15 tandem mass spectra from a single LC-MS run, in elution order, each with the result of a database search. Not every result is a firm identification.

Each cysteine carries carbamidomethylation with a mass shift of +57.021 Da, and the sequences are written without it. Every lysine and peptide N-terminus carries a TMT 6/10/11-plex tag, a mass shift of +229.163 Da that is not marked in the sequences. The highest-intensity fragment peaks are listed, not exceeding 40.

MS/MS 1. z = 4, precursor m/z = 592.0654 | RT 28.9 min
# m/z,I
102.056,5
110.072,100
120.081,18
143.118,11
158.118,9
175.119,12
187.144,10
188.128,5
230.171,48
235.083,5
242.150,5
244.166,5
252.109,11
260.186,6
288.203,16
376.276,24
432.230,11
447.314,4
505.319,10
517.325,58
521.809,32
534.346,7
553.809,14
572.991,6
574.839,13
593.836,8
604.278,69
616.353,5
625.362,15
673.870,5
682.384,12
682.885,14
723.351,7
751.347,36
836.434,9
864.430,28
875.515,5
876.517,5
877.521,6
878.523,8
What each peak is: 102.056 -> E immonium, 110.072 -> H immonium, 120.081 -> F immonium, 230.171 -> whole tag, 252.109 -> HN internal, 376.276 -> y1, 432.230 -> b2, 505.319 -> y2, 517.325 -> y5 2+, 574.839 -> y6 2+, 604.278 -> b4, 616.353 -> y7-H2O 2+, 625.362 -> y7 2+, 673.870 -> y8-NH3 2+, 682.384 -> y8 2+, 682.885 -> y8 2+ M+1, 723.351 -> a5, 751.347 -> b5, 836.434 -> a6, 864.430 -> b6
Top hit: SDGDFLHNTN[Deamidated]GNKEK as its M+1 isotope
How sure: good, 90%
Alternative assignments: none in contention
Elemental formula: C93[13C]12H165N24[15N]3O34
Explained intensity: 74%
Protein's organism: Mus musculus

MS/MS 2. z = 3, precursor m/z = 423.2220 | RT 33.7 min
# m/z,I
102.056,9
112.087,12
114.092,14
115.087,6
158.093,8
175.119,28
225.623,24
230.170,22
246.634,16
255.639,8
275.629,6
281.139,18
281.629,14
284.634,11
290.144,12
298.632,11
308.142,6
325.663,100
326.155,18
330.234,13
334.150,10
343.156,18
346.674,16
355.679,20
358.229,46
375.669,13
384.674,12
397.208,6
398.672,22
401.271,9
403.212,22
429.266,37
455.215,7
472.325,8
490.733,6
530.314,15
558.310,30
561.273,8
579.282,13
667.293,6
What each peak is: no assignments
Top hit: unknown

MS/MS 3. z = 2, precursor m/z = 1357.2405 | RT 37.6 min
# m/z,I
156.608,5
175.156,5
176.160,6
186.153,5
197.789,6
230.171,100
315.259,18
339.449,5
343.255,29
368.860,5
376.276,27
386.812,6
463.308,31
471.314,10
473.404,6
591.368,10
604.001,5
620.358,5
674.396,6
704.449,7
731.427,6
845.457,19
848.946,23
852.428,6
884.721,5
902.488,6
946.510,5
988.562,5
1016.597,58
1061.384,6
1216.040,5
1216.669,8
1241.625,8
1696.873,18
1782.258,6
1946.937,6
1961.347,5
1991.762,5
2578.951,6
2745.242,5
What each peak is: 230.171 -> whole tag, 315.259 -> a1, 343.255 -> b1, 376.276 -> y1, 463.308 -> y2, 471.314 -> b2, 591.368 -> y3, 704.449 -> y4, 845.457 -> b6, 848.946 -> b11 2+, 1016.597 -> y7, 1696.873 -> b11
Top hit: LQTASDESYKDPTNIQSK as its M+1 isotope
How sure: good, 90%
Alternative assignments: none in contention
Elemental formula: C109[13C]12H197N26[15N]3O40
Explained intensity: 69%
Protein's organism: Mus musculus

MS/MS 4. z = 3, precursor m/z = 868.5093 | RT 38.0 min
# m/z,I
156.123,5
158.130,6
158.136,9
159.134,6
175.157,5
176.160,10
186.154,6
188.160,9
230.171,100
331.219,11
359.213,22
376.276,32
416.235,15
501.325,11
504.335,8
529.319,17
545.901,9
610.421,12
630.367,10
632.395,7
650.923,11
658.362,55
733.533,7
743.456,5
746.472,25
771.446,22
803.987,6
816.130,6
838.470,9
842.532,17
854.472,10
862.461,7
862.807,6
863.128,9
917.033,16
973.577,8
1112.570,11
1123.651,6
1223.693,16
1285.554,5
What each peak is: 230.171 -> whole tag, 331.219 -> a1, 359.213 -> b1, 376.276 -> y1, 416.235 -> b2, 501.325 -> a3, 529.319 -> b3, 545.901 -> y3 2+, 610.421 -> y4 2+, 630.367 -> a4, 658.362 -> b4, 733.533 -> y2, 743.456 -> a5, 746.472 -> y6 2+, 771.446 -> b5, 803.987 -> y7 2+, 917.033 -> y9 2+, 973.577 -> y10 2+, 1112.570 -> b8
Top hit: EGLELPEDE[Methyl]EEKKK
How sure: tentative, 40%
Alternative assignments: EGLELPEDEE[Methyl]EKKK - tentative, 40%
The fragments leave the site open.

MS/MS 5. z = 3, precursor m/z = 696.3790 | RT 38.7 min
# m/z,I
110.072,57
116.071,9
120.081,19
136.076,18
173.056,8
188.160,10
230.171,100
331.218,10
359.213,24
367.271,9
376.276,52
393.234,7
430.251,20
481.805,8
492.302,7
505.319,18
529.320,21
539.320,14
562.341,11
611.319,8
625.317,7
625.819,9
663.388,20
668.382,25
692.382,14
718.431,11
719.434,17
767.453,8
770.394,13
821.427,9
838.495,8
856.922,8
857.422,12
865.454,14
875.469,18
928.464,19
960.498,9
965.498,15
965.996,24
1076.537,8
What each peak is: 136.076 -> Y immonium, 230.171 -> whole tag, 331.218 -> a1, 359.213 -> b1, 376.276 -> y1, 430.251 -> b2, 505.319 -> y2, 529.320 -> b3, 625.317 -> b8 2+, 625.819 -> b8 2+ M+1, 668.382 -> y3, 692.382 -> b4, 767.453 -> y4, 821.427 -> b5, 838.495 -> y5, 960.498 -> b6-NH3
Top hit: EAVYERE[Methyl]EAVYEK
How sure: tentative, 45%
Alternative assignments: EAVYEREE[Methyl]AVYEK - tentative, 45%
The fragments leave the site open.
Protein's organism: Mus musculus

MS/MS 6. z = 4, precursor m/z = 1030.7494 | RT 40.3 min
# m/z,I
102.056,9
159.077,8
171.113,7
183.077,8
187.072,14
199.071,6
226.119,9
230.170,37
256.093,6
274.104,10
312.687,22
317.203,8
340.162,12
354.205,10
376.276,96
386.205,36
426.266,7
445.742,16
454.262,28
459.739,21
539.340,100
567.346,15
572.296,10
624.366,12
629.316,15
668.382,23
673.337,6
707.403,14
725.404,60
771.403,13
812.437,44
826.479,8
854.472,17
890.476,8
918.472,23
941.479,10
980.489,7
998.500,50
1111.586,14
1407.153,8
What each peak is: 102.056 -> E immonium, 159.077 -> TG internal, 171.113 -> LG internal, 187.072 -> GE internal, 226.119 -> PQ internal, 230.170 -> whole tag, 256.093 -> GES-H2O internal, 274.104 -> GES internal, 312.687 -> b4 2+, 317.203 -> b1, 340.162 -> PQN internal, 376.276 -> y1, 386.205 -> b5 2+, 426.266 -> a2, 454.262 -> b2, 459.739 -> b6 2+, 539.340 -> y2, 567.346 -> b3, 572.296 -> b8 2+, 624.366 -> b4, 629.316 -> b9 2+, 668.382 -> y3, 707.403 -> b5-CH4SO, 725.404 -> y4, 771.403 -> b5, 812.437 -> y5, 854.472 -> b6-CH4SO, 890.476 -> a6, 918.472 -> b6, 941.479 -> y6, 980.489 -> y7-H2O, 998.500 -> y7, 1111.586 -> y8
Top hit: SHLGM[Oxidation]FPQNSTSEANRDTETGTEASILGESGEYK as its M+2 isotope
How sure: good, 85%
Alternative assignments: none in contention
Elemental formula: C167[13C]8H275N45[15N]2O65S
Explained intensity: 93%
Protein's organism: Mus musculus

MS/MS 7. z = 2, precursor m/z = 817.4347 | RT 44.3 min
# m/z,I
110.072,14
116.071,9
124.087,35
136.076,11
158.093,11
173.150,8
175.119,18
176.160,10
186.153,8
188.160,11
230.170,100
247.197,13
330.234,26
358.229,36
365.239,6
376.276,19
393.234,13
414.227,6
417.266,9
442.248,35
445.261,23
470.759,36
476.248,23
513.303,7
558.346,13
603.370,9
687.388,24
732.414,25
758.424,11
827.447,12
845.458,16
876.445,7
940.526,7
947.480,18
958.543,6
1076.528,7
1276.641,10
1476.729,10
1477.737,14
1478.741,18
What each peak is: 158.093 -> y1-NH3, 175.119 -> y1, 230.170 -> whole tag, 330.234 -> a1, 358.229 -> b1, 417.266 -> a2, 445.261 -> b2, 476.248 -> y4, 558.346 -> b3, 687.388 -> b4, 758.424 -> b5, 827.447 -> b6-H2O, 845.458 -> b6, 876.445 -> y8, 940.526 -> b7-H2O, 947.480 -> y9, 958.543 -> b7, 1076.528 -> y10, 1276.641 -> y12
Top hit: QSLEASLAETE[Methyl]GR
How sure: good, 85%
Alternative assignments: none in contention
Elemental formula: C65[13C]4H117N18[15N]O26
Explained intensity: 55%

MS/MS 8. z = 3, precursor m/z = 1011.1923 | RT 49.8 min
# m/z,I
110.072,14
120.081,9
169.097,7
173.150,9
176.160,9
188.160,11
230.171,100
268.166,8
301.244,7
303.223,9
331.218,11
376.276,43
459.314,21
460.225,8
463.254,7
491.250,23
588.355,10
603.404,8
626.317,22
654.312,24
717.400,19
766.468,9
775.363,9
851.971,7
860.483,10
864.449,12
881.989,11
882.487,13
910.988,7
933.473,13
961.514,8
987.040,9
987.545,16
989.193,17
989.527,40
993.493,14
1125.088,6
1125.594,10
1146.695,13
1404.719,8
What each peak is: 230.171 -> whole tag, 303.223 -> a1, 331.218 -> b1, 376.276 -> y1, 459.314 -> y2-CH4SO, 463.254 -> a2, 491.250 -> b2, 588.355 -> y3-CH4SO, 626.317 -> a3, 654.312 -> b3, 717.400 -> y4-CH4SO, 864.449 -> b5, 933.473 -> y6-CH4SO, 989.193 -> prec-CH4SO 3+, 989.527 -> prec-CH4SO 3+ M+1, 993.493 -> b6, 1125.088 -> b18 2+, 1125.594 -> b18 2+ M+1
Top hit: TCYPLESRPTLSLATITDEEM[Oxidation]K as its M+2 isotope
How sure: good, 85%
Alternative assignments: none in contention
Elemental formula: C125[13C]8H219N29[15N]2O44S2
Explained intensity: 66%
Protein's organism: Mus musculus

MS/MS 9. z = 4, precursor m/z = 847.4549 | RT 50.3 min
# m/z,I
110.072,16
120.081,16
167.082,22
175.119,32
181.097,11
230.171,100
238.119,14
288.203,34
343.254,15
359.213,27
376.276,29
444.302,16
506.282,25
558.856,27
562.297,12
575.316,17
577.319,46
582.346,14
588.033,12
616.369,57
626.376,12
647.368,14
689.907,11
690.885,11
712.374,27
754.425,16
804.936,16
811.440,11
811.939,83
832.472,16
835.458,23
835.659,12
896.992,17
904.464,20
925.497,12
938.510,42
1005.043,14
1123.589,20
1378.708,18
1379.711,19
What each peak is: 110.072 -> H immonium, 120.081 -> F immonium, 175.119 -> y1, 230.171 -> whole tag, 288.203 -> y2, 343.254 -> b1, 444.302 -> b2, 558.856 -> b6 2+, 562.297 -> y10 2+, 575.316 -> y5, 616.369 -> b7 2+, 689.907 -> b8 2+, 712.374 -> y6, 754.425 -> b9 2+, 811.440 -> y7, 811.939 -> b10 2+, 896.992 -> b12 2+, 938.510 -> b13-H2O 2+, 1123.589 -> y10, 1378.708 -> y13, 1379.711 -> y13 M+1
Top hit: ITISKN[Deamidated]DFEDAVTIPSAPTNVHASEIR as its M+2 isotope
How sure: good, 90%
Alternative assignments: none in contention
Elemental formula: C143[13C]8H244N36[15N]2O49
Explained intensity: 63%
Protein's organism: Mus musculus

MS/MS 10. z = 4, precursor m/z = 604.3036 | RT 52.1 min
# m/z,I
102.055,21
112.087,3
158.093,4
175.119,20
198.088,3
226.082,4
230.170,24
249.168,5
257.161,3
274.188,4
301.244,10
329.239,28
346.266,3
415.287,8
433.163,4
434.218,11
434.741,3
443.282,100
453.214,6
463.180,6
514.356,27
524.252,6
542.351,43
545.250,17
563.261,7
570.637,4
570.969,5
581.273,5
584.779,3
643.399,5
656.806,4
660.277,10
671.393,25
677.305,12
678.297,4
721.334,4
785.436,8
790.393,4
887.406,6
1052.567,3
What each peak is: no assignments
Top hit: none found

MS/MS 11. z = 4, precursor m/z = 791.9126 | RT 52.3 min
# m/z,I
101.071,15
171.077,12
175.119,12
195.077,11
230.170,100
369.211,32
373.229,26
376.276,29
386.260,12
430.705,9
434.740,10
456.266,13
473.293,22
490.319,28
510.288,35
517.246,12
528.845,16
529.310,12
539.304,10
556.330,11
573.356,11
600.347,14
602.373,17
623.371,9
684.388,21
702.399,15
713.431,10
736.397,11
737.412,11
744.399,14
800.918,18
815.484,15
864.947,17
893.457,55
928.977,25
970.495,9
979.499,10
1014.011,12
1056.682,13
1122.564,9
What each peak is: 101.071 -> Q immonium, 230.170 -> whole tag, 373.229 -> b1, 376.276 -> y1, 473.293 -> y2-NH3, 490.319 -> y2, 573.356 -> y3-CH4SO, 736.397 -> b10 2+, 744.399 -> b4, 800.918 -> b11 2+, 864.947 -> b13 2+, 893.457 -> b14 2+, 928.977 -> b15 2+, 970.495 -> b16-H2O 2+, 979.499 -> b16 2+, 1014.011 -> b17-H2O 2+
Top hit: E[Methyl]LEEISERLEEAGGATSVQIE[Methyl]M[Oxidation]NK
How sure: tentative, 40%
Alternative assignments: none in contention

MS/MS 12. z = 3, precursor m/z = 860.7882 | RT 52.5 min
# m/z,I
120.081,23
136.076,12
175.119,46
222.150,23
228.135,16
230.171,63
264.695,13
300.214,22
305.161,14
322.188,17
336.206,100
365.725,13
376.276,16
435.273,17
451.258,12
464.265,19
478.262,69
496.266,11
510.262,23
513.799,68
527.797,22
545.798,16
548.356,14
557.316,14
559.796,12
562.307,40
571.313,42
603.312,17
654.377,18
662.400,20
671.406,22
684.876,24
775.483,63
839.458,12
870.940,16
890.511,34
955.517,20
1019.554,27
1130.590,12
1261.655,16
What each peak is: 120.081 -> F immonium, 175.119 -> y1, 222.150 -> b2 2+, 228.135 -> LN internal, 230.171 -> whole tag, 305.161 -> y2-NH3, 322.188 -> y2, 336.206 -> b4 2+, 435.273 -> y3, 510.262 -> b7 2+, 548.356 -> y4, 559.796 -> b8 2+, 603.312 -> b9 2+, 654.377 -> b4-NH3, 662.400 -> y5, 671.406 -> b4, 775.483 -> y6, 890.511 -> y7, 955.517 -> b7-CH4SO, 1019.554 -> y8, 1130.590 -> y9-NH3, 1261.655 -> y10
Top hit: GRLDSM[Oxidation]NVSLNQEDLNLLFR as its M+1 isotope
How sure: firm, 99%
Alternative assignments: none in contention
Elemental formula: C107[13C]4H184N31[15N]O36S
Explained intensity: 58%
Protein's organism: Mus musculus

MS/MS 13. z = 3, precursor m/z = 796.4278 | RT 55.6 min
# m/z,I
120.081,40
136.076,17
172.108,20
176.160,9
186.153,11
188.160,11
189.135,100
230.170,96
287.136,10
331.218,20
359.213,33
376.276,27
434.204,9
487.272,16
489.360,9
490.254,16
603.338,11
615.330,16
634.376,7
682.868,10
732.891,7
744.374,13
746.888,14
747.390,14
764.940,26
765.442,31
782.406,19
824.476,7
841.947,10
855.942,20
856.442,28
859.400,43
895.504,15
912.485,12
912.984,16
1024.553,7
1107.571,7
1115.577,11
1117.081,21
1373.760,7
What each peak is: 120.081 -> F immonium, 172.108 -> y1-NH3, 189.135 -> y1, 230.170 -> whole tag, 287.136 -> y2-NH3, 331.218 -> a1, 359.213 -> b1, 434.204 -> y3-NH3, 487.272 -> b2, 615.330 -> b3, 634.376 -> FKE internal, 744.374 -> b4, 746.888 -> b8 2+, 747.390 -> b8 2+ M+1, 764.940 -> y10 2+, 765.442 -> y10 2+ M+1, 782.406 -> b9 2+, 855.942 -> b10 2+, 856.442 -> b10 2+ M+1, 859.400 -> b5, 895.504 -> y7, 912.485 -> b11 2+, 912.984 -> b11 2+ M+1, 1024.553 -> y8
Top hit: EQQEDFKEAFLLFDR[Methyl]
How sure: good, 90%
Alternative assignments: none in contention
Elemental formula: C104[13C]8H169N23[15N]2O32
Explained intensity: 77%
Protein's organism: Mus musculus

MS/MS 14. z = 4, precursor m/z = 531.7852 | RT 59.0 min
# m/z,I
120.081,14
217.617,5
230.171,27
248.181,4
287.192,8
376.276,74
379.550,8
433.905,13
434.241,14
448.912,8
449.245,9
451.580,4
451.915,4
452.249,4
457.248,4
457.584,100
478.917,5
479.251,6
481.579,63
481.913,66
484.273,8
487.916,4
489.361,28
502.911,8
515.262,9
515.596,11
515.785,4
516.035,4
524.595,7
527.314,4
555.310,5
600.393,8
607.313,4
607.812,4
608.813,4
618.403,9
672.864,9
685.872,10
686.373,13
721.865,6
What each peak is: 120.081 -> F immonium, 230.171 -> whole tag, 287.192 -> b1, 376.276 -> y1, 484.273 -> b4-CH4SO, 489.361 -> y2, 515.262 -> y6-H2O 2+, 515.785 -> prec-CH4SO 4+, 516.035 -> prec-CH4SO 4+ M+1, 555.310 -> b5-CH4SO, 600.393 -> y3-H2O, 618.403 -> y3
Top hit: GM[Oxidation]GGAFVLVLYDEIK plus a calcium ion in place of two protons (+37.947 Da), site not determined
How sure: tentative, 40%
Alternative assignments: none in contention

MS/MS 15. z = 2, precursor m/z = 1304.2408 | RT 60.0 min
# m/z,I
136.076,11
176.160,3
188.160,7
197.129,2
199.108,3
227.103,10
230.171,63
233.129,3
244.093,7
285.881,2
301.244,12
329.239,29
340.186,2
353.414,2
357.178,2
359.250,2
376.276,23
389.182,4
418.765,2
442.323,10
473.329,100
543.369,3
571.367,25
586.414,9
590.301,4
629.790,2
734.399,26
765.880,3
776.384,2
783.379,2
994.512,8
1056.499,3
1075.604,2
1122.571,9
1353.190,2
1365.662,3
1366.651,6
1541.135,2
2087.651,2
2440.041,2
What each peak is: 136.076 -> Y immonium, 230.171 -> whole tag, 244.093 -> GGE internal, 301.244 -> a1, 329.239 -> b1, 357.178 -> GGEL internal, 359.250 -> y1-NH3, 376.276 -> y1, 389.182 -> PYQ internal, 442.323 -> b2, 473.329 -> y2, 543.369 -> a3, 571.367 -> b3, 586.414 -> y3, 734.399 -> b4, 994.512 -> b6, 1122.571 -> b7, 1365.662 -> b10
Top hit: VLEM[Dioxidation]PYQGGELSMVILLPK
How sure: good, 90%
Alternative assignments: none in contention
Elemental formula: C113[13C]8H201N23[15N]2O33S2
Explained intensity: 83%
Protein's organism: Mus musculus

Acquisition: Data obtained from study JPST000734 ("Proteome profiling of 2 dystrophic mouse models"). Material from Mus musculus was analysed. Sample conditions: strain: C57BL/6 background; material: tibialis anterior muscle; health: mixed: healthy and Duchenne muscular dystrophy models; multiplexed genotypes: wild type, mdx, mdx52 (3 mice each); fraction: IEF fraction 48. Digestion of the proteins employed trypsin. Acquired on Q Exactive with HCD.